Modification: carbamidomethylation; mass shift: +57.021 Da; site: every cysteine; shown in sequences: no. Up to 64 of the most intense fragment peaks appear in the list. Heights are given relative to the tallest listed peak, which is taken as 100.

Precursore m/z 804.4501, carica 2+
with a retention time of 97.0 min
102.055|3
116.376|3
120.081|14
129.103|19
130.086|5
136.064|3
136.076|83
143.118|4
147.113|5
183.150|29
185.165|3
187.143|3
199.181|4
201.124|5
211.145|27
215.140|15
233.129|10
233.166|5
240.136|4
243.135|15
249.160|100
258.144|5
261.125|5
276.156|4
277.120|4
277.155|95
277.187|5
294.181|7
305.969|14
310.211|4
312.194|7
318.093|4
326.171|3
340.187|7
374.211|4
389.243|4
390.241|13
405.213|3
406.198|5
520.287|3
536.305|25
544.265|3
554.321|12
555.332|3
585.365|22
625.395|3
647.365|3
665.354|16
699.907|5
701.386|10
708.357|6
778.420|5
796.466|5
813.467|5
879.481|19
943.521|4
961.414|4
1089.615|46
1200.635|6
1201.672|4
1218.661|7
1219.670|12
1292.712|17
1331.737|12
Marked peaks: 147.113 -> y1 +K; 276.156 -> y2 +E; 389.243 -> y3 +I; 536.305 -> y4 +F; 665.354 -> y5 +E; 778.420 -> y6 +I; 879.481 -> y7 +T; 1089.615 -> y9 +PL; 1218.661 -> y10 +E; 1331.737 -> y11 +I; 277.155 -> b2 +IY; 390.241 -> b3 +I; 1219.670 -> b10; 129.103 -> y1-18; 130.086 -> y1-17; 258.144 -> y2-18; 1200.635 -> y10-18; 1201.672 -> b10-18; 249.160 -> a2; 183.150 -> PL-28 internal; 187.143 -> LT-28 internal; 211.145 -> PL internal; 215.140 -> LT internal; 243.135 -> IE internal; 277.120 -> EF internal; 294.181 -> PLT-18 internal; 312.194 -> PLT internal; 340.187 -> IEP internal; 406.198 -> YIE internal; 554.321 -> PLTIE internal; 701.386 -> PLTIEF internal; 102.055 -> Imm-E; 120.081 -> Imm-F; 136.076 -> Imm-Y
Sequences that fit:
  IYIEPLTIEFIEK - secure
Calculated monoisotopic mass: 1606.8858 Da; Mass error: -0.1 ppm; Bonds covered: 10 of 12

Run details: The biological source of the sample is Clostridioides difficile 630. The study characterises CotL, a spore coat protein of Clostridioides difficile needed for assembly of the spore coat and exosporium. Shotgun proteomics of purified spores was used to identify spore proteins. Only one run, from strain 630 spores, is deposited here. Experimental condition: strain: 630; material: spores; extract: total spore proteins, urea 8 M. The digesting enzyme was trypsin. Instrument: Q Exactive HF (fragmentation by HCD).